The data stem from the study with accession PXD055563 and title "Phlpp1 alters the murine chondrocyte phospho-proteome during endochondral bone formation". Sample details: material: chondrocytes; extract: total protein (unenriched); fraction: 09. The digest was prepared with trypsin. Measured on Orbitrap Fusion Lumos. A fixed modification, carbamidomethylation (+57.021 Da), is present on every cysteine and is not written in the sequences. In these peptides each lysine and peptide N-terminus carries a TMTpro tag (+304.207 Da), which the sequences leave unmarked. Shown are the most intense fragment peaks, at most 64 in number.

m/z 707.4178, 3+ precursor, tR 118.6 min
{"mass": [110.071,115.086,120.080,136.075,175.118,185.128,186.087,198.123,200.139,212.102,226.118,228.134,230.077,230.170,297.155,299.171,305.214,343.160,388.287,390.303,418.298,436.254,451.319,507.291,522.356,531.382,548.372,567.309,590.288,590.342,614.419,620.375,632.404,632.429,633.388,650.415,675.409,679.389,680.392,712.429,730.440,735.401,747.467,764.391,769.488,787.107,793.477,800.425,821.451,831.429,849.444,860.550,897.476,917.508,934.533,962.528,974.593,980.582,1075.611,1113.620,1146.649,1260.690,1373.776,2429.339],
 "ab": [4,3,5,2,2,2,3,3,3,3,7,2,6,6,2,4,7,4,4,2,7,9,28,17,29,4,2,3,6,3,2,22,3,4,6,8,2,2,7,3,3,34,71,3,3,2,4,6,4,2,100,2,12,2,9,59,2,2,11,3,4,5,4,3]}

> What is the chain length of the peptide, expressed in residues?
The peptide has 14 residues.

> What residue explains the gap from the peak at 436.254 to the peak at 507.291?
A gap of 71.037 fits alanine (A), residue mass 71.037.

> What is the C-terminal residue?
Lysine, i.e. K.

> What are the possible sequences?
MALDNLLANLPQAK (99%)

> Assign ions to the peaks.
185.13 (int. AL), 186.09 (int. AN), 198.12 (int. PQ-28), 200.14 (int. NL-28), 226.12 (int. PQ), 228.13 (int. NL), 230.08 (int. DN), 297.16 (int. PQA), 299.17 (int. LAN), 305.21 (whole tag), 343.16 (int. LDN), 436.25 (b1), 451.32 (y1), 507.29 (b2), 522.36 (y2), 620.38 (b3), 632.40 (y3-18), 633.39 (y3-17), 650.42 (y3), 730.44 (y4-17), 735.40 (b4), 747.47 (y4), 821.45 (a5), 831.43 (b5-18), 849.44 (b5), 860.55 (y5), 934.53 (a6), 962.53 (b6), 974.59 (y6), 1075.61 (b7), 1146.65 (b8), 1260.69 (b9), 1373.78 (b10)